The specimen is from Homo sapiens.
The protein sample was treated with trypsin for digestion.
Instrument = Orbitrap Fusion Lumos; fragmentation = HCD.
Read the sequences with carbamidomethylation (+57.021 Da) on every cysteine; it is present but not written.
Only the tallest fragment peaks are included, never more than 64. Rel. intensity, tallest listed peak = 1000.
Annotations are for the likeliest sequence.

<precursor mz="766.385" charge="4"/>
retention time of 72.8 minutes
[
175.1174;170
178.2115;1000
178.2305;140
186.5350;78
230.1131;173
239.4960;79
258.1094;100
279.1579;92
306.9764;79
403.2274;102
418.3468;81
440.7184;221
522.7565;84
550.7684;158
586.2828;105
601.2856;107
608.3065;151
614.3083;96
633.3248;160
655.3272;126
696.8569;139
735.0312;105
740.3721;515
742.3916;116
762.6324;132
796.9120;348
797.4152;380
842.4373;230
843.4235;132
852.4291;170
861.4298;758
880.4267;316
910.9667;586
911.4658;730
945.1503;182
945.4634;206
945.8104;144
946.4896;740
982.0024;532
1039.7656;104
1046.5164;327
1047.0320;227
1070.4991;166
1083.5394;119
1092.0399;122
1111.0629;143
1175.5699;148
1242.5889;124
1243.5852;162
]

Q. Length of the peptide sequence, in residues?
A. The peptide is 25 residues long.

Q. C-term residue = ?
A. Residue: arginine (R).

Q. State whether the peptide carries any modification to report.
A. Yes, record a diglycine remnant of ubiquitin on K3.

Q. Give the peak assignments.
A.
175.12  y1+
403.23  y3+
655.33  y5+
880.43  y7+
440.72  y7++
696.86  y11++
740.37  y12++
796.91  y13++
861.43  y14++
910.97  y15++
946.49  y16++
982.00  y17++
1046.52  y18++
945.15  y23+++
230.11  b2+
601.29  b4+
843.42  b6+
550.77  b8++
586.28  b9++
1242.59  b10+
1092.04  b18++
852.43  y14-H2O++
1083.54  b18-NH3++
258.11  internal EQ
797.42  y13++ isotope
911.47  y15++ isotope
1243.59  b10+ isotope

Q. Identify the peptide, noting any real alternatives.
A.
1. TQK(gg)EIEQEAAVELSQLRDPQHDLDR [almost certain]

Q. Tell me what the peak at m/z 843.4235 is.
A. m/z: 843.4235 | Ion: b6+ | Description: the first 6 residues (TQKEIE), charge 1+

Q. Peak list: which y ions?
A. y1, y3, y5, y7, y11, y12, y13, y14, y15, y16, y17, y18 and y23.

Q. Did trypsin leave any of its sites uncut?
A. It contains 1, located after R17.

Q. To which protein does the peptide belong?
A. Cytochrome b-c1 complex subunit Rieske, mitochondrial (UQCRFS1, P47985), residues 180 to 204.